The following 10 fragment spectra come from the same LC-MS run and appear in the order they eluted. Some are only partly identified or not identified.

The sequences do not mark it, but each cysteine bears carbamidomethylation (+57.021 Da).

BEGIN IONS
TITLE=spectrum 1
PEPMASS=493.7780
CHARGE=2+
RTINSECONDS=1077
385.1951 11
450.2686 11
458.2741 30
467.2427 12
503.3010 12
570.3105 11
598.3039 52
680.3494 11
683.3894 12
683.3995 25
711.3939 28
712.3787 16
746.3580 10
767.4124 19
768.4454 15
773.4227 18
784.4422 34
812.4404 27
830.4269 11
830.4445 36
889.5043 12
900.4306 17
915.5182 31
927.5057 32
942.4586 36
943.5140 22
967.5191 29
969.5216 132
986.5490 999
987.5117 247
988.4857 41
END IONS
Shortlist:
#1 RGNGVNITR	0.90
Matched peaks:
* 385.1951 = b(4)
* 467.2427 = b(5)-NH3
* 503.3010 = y(4)
* 570.3105 = a(6)
* 598.3039 = b(6)
* 683.3995 = a(7)
* 711.3939 = b(7)
* 773.4227 = y(7)
* 784.4422 = a(8)
* 812.4404 = b(8)
* 830.4445 = y(8)
* 986.5490 = parent

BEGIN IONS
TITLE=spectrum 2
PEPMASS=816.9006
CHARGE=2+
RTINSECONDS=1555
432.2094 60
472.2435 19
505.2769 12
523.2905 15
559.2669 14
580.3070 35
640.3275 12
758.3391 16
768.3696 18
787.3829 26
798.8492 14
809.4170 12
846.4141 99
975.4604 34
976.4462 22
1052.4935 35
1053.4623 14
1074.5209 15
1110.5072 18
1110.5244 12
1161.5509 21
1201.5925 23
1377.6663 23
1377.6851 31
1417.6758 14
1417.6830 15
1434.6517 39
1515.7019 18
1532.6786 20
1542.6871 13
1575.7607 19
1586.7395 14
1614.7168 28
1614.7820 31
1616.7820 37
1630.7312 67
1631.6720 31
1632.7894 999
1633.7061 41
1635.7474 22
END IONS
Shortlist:
#1 VVSGESVEPNVGNAM[Oxidation]K	0.90
Matched peaks:
* 472.2435 = b(5)
* 559.2669 = b(6)
* 640.3275 = b(7)-H2O
* 787.3829 = b(8)
* 846.4141 = y(8)
* 975.4604 = y(9)
* 1074.5209 = y(10)
* 1161.5509 = y(11)
* 1434.6517 = y(14)
* 1515.7019 = y(15)-H2O
* 1632.7894 = parent

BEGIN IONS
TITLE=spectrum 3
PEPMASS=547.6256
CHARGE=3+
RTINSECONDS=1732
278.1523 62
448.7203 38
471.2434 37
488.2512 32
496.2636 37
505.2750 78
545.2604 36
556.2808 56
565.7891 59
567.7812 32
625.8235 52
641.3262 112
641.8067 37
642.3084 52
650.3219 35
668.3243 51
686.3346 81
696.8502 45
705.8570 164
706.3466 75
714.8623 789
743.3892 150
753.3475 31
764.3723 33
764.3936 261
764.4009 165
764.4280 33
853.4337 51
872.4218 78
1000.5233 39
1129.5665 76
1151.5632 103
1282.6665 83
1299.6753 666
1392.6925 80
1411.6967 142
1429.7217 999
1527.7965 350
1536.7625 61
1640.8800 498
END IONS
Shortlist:
#1 LVEGIEKETHQVMK	0.99
Matched peaks:
* 278.1523 = y(2)
* 488.2512 = y(4)-NH3
* 505.2750 = y(4)
* 556.2808 = y(9)-H2O++
* 641.3262 = y(11)-H2O++
* 705.8570 = y(12)-H2O++
* 706.3466 = y(12)-NH3++
* 714.8623 = y(12)++
* 743.3892 = y(6)
* 764.3936 = y(13)++
* 872.4218 = y(7)
* 1000.5233 = y(8)
* 1129.5665 = y(9)
* 1282.6665 = y(11)-NH3
* 1299.6753 = y(11)
* 1411.6967 = y(12)-NH3
* 1527.7965 = y(13)

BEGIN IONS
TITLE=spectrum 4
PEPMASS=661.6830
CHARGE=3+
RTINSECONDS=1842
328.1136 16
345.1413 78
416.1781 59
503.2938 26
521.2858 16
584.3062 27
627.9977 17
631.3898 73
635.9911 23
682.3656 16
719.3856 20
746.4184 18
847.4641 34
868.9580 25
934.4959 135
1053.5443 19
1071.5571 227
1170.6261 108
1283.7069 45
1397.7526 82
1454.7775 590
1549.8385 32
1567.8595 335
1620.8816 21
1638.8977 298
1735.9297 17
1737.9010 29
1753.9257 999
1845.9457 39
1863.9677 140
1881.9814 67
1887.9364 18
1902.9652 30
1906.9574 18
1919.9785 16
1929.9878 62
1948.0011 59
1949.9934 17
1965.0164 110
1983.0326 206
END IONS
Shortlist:
#1 TQDALGNIVHSTDKGGTIR	0.99
Matched peaks:
* 328.1136 = b(3)-NH3
* 345.1413 = b(3)
* 416.1781 = b(4)
* 503.2938 = y(5)
* 627.9977 = y(18)+++
* 631.3898 = y(6)
* 746.4184 = y(7)
* 847.4641 = y(8)
* 868.9580 = y(17)-NH3++
* 934.4959 = y(9)
* 1053.5443 = y(10)-H2O
* 1071.5571 = y(10)
* 1170.6261 = y(11)
* 1283.7069 = y(12)
* 1397.7526 = y(13)
* 1454.7775 = y(14)
* 1549.8385 = y(15)-H2O
* 1567.8595 = y(15)
* 1620.8816 = y(16)-H2O
* 1638.8977 = y(16)
* 1753.9257 = y(17)
* 1863.9677 = y(18)-H2O
* 1881.9814 = y(18)
* 1983.0326 = parent

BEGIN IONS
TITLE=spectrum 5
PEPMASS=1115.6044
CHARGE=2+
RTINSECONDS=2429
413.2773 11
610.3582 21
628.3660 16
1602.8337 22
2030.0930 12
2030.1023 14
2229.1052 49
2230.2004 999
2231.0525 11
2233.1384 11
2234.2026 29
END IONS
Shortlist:
#1 SILVSQPAPSESSPYLDIAKK	0.60
Matched peaks:
* 413.2773 = b(4)
* 610.3582 = b(6)-H2O
* 628.3660 = b(6)
* 1602.8337 = y(15)
* 2030.0930 = y(19)
* 2230.2004 = parent

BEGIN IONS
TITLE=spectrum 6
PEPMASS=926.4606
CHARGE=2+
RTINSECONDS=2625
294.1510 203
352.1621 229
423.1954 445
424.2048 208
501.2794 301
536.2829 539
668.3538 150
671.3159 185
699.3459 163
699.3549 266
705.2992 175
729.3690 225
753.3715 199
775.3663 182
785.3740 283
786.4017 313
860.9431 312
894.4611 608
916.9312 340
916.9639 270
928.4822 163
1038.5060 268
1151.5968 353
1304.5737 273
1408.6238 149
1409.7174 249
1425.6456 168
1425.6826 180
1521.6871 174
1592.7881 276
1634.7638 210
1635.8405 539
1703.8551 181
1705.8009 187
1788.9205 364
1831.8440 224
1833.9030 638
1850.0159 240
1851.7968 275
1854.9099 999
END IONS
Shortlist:
#1 MPQGGSLSANQINLFM[Oxidation]K	0.90
Matched peaks:
* 294.1510 = y(2)
* 668.3538 = y(5)
* 671.3159 = b(7)
* 860.9431 = y(16)++
* 894.4611 = parent-CH4SO++
* 1703.8551 = y(16)-NH3
* 1705.8009 = b(16)

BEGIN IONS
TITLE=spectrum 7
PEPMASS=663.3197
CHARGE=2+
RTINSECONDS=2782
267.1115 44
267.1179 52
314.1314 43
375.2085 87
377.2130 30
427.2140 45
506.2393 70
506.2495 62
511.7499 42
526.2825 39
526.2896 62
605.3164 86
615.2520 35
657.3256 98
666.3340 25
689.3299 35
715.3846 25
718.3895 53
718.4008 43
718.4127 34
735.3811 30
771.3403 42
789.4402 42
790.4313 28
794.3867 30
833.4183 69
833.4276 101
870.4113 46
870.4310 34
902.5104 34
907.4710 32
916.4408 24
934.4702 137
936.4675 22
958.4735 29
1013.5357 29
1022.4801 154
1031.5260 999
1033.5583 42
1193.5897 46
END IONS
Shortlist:
#1 MYPTDLVMPMK	0.99
Matched peaks:
* 267.1179 = a(2)
* 375.2085 = y(3)
* 506.2495 = y(4)
* 526.2896 = PTDLV internal
* 605.3164 = y(5)
* 657.3256 = PTDLVM internal
* 718.4008 = y(6)
* 833.4276 = y(7)
* 934.4702 = y(8)
* 1013.5357 = y(9)-H2O
* 1031.5260 = y(9)

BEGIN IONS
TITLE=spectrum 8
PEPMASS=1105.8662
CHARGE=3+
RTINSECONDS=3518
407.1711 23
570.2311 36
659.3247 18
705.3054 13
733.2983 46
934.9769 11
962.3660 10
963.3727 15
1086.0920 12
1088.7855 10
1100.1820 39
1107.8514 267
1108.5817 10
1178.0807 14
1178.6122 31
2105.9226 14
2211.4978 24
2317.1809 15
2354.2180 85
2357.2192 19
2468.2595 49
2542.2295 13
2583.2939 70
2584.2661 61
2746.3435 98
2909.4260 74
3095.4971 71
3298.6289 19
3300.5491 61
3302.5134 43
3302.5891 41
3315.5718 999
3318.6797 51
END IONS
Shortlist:
#1 GYWYYDNPSTSLTGGTWRPLLLDACSPKP	0.90
Matched peaks:
* 407.1711 = b(3)
* 570.2311 = b(4)
* 659.3247 = y(6)
* 705.3054 = a(5)
* 733.2983 = b(5)
* 934.9769 = y(17)++
* 962.3660 = b(7)
* 1100.1820 = parent-NH3+++
* 2105.9226 = b(18)
* 2354.2180 = y(22)
* 2468.2595 = y(23)
* 2542.2295 = b(22)
* 2583.2939 = y(24)
* 2746.3435 = y(25)
* 2909.4260 = y(26)
* 3095.4971 = y(27)
* 3315.5718 = parent

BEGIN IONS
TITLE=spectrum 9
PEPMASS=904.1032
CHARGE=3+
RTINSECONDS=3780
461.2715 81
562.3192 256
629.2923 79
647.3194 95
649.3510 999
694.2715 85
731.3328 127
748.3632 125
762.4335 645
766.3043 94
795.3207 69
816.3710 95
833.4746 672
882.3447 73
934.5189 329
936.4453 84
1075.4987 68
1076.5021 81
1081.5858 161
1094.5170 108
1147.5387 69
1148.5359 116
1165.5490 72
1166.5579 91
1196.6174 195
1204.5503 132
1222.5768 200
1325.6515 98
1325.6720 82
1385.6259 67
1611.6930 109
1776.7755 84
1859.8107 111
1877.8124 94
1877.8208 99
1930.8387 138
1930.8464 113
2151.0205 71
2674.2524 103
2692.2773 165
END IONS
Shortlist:
#1 FGTINNTSTGTAGYEDFTAISTNVTK	0.99
Matched peaks:
* 461.2715 = y(4)
* 562.3192 = y(5)
* 647.3194 = b(6)
* 649.3510 = y(6)
* 731.3328 = b(7)-NH3
* 748.3632 = b(7)
* 762.4335 = y(7)
* 833.4746 = y(8)
* 934.5189 = y(9)
* 936.4453 = b(9)
* 1076.5021 = b(11)-H2O
* 1081.5858 = y(10)
* 1094.5170 = b(11)
* 1147.5387 = b(12)-H2O
* 1148.5359 = b(12)-NH3
* 1165.5490 = b(12)
* 1166.5579 = b(12) M+1
* 1196.6174 = y(11)
* 1204.5503 = b(13)-H2O
* 1222.5768 = b(13)
* 1325.6515 = y(12)
* 1385.6259 = b(14)
* 1611.6930 = b(16)-H2O
* 1776.7755 = b(17)
* 1859.8107 = b(18)-H2O
* 1877.8208 = b(18)
* 1930.8464 = b(19)-H2O

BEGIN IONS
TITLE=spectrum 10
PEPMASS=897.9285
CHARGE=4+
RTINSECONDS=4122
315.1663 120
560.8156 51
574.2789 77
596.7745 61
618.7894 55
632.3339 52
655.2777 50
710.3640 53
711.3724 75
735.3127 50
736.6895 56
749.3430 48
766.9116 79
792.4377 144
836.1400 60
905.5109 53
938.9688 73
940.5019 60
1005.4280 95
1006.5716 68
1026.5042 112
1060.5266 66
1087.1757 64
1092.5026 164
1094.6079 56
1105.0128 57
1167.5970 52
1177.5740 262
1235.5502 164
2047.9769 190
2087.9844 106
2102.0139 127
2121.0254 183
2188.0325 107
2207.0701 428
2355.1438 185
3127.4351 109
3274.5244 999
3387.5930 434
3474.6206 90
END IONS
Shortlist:
#1 NSIFGAYHDMVFSAGDQSEIYYSTIGTAPYRK	0.90
Matched peaks:
* 315.1663 = b(3)
* 710.3640 = y(12)++
* 766.9116 = y(13)++
* 792.4377 = y(7)
* 905.5109 = y(8)
* 938.9688 = y(16)++
* 1005.4280 = b(9)
* 1006.5716 = y(9)
* 1060.5266 = y(19)++
* 1177.5740 = y(21)++
* 1235.5502 = b(11)
* 2102.0139 = y(19)-H2O
* 2207.0701 = y(20)
* 3127.4351 = y(28)
* 3274.5244 = y(29)
* 3387.5930 = y(30)
* 3474.6206 = y(31)

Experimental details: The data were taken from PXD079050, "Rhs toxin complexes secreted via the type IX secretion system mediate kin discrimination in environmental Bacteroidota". organism=Chryseobacterium nematophagum. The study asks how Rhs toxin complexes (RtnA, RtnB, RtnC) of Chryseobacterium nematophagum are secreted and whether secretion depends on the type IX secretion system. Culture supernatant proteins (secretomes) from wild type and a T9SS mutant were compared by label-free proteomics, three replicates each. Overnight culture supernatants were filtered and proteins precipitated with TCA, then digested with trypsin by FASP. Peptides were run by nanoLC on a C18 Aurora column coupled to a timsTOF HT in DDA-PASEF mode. Recorded for this sample: material: culture supernatant (secreted proteins); genotype: wild type; time: overnight culture; extract: TCA precipitation. Digestion enzyme: trypsin. The instrument was timsTOF HT.